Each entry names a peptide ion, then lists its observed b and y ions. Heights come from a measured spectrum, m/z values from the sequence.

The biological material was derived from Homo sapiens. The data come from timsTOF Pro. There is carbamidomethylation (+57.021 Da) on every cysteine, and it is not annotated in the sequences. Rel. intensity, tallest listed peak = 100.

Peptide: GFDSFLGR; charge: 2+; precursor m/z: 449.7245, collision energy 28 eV
320.124 : 89% b3
345.224 : 88% y3
492.293 : 67% y4
579.325 : 47% y5
694.352 : 100% y6

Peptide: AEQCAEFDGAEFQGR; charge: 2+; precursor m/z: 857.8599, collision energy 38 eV
232.140 : 67% y2
329.146 : 68% b3
360.199 : 95% y3
489.176 : 7% b4
636.310 : 70% y5
689.256 : 100% b6
707.347 : 72% y6
764.369 : 99% y7
836.324 : 16% b7
879.396 : 15% y8
1008.373 : 43% b9
1026.464 : 53% y9
1079.410 : 43% b10
1155.506 : 61% y10
1208.452 : 34% b11
1226.544 : 45% y11
1386.574 : 34% y12

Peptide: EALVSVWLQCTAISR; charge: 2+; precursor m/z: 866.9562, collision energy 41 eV
201.087 : 72% b2
314.171 : 54% b3
413.239 : 48% b4
599.340 : 100% b6
707.350 : 69% y6
835.409 : 87% y7
948.493 : 53% y8
1134.572 : 39% y9
1320.673 : 11% y11

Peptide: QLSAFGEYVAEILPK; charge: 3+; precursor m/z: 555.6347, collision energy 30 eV
357.250 : 69% y3
470.334 : 100% y4
604.309 : 72% b6
670.413 : 57% y6
733.352 : 73% b7
769.482 : 63% y7
896.415 : 66% b8

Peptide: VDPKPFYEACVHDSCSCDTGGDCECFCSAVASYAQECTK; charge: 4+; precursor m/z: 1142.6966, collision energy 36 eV
408.191 : 51% y3
529.235 : 73% y9^2+
537.234 : 47% y4
578.769 : 94% y10^2+
657.803 : 45% y12^2+
665.292 : 100% y5
736.329 : 60% y6
899.393 : 25% y7
986.425 : 15% y8
1057.462 : 58% y9
1150.440 : 36% y20^2+
1156.530 : 27% y10
1249.488 : 81% b22^2+
1474.630 : 6% y13
1621.698 : 61% y14